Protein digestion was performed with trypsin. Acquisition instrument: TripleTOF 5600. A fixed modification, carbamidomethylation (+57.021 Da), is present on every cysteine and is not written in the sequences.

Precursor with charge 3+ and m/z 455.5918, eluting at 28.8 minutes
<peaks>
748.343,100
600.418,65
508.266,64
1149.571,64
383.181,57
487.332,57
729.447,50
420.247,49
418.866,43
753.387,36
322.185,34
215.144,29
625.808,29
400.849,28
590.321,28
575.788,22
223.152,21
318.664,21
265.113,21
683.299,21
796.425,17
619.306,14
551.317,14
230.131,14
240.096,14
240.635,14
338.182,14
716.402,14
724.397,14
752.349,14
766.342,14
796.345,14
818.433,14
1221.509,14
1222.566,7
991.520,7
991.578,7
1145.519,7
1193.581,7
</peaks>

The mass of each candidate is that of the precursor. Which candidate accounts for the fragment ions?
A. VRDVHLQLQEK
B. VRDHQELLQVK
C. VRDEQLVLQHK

VRDHQELLQVK, choice B.

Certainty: very high
Peak assignments: b6-17 = 748.343; y5 = 600.418; b4 = 508.266; b6(2+) = 383.181; y4 = 487.332; y6 = 729.447; y7-18(2+) = 420.247; b5(2+) = 318.664; b5-17 = 619.306; b8 = 991.520